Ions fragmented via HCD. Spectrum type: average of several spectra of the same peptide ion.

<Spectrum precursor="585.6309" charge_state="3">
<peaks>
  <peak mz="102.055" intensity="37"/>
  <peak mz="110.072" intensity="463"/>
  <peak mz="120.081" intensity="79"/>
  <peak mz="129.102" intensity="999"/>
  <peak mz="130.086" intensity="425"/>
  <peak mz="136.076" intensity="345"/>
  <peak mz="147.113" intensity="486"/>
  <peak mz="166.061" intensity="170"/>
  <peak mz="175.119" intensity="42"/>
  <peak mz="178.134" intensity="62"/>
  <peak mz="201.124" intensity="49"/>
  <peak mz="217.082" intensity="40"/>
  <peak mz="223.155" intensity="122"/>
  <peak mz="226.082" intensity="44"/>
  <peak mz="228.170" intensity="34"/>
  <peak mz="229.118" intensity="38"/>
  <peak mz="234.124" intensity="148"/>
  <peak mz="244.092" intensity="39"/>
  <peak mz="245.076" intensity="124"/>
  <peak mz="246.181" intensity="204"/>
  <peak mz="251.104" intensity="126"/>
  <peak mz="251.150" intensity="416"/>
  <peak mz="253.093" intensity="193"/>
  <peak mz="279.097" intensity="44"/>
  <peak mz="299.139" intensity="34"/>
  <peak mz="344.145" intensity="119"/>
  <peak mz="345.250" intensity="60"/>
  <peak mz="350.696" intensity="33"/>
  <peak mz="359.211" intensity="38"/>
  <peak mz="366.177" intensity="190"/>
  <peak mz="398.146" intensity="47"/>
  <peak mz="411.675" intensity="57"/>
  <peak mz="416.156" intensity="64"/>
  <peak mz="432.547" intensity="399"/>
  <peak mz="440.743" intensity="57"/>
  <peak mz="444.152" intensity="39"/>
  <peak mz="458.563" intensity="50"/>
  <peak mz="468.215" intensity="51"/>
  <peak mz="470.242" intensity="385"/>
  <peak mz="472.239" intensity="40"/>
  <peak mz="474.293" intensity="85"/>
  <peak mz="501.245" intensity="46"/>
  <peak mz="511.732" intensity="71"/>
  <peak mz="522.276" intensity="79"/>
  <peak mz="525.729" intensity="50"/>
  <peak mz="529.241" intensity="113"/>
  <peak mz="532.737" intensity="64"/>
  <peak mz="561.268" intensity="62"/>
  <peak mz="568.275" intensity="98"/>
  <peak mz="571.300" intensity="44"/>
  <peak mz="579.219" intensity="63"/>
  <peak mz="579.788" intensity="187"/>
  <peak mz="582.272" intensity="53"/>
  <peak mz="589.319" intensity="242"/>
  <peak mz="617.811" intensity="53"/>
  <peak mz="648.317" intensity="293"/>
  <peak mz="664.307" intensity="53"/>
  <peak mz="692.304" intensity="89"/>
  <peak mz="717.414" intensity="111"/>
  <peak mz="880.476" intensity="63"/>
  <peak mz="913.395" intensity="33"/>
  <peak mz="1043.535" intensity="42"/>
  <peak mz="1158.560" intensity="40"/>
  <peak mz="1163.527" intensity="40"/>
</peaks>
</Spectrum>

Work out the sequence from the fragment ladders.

Neutral precursor mass: 1753.871 Da, from m/z 585.6309 at charge 3+.

The y series goes from the C-terminus, and its starting value is water plus a proton (19.018):
y1 147.113: +128.095 = K
y2 246.181: +99.068 = V
y3 345.250: +99.069 = V
y4 474.293: +129.043 = E
y5 589.319: +115.026 = D
y6 717.414: +128.095 = K
y7 880.476: +163.062 = Y
y8 1043.535: +163.059 = Y
y9 1158.560: +115.025 = D
What is left from the last y ion to MH+: 596.32 = a gap, left open

These steps get as far as [596.32 Da]DYYKDEVVK, leaving the gaps open.

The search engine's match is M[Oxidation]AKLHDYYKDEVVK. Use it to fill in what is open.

596.32 Da is M[Oxidation]AKLH, whose residues add up to 596.310.
Its calculated mass is 1753.871 Da, and the precursor gives 1753.871.

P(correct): 99%
Explained peaks: y1-H2O = 129.102 | y1 = 147.113 | imm. H = 110.072 | y1-NH3 = 130.086 | y11(3+) = 470.242 | imm. Y = 136.076 | y10(2+) = 648.317 | y5 = 589.319 | y2 = 246.181 | internal LHD = 366.177 | y9(2+) = 579.788 | internal DEV = 344.145 | internal LHDY = 529.241 | y6 = 717.414 | y4 = 474.293 | y8(2+) = 522.276 | internal HDY = 416.156 | internal HDYY = 579.219 | y7 = 880.476 | y3 = 345.250 | y7(2+) = 440.743 | y8 = 1043.535 | internal KDEV = 472.239 | y9 = 1158.560 | y6(2+) = 359.211 | imm. E = 102.055 | y2-H2O = 228.170 | y6-NH3(2+) = 350.696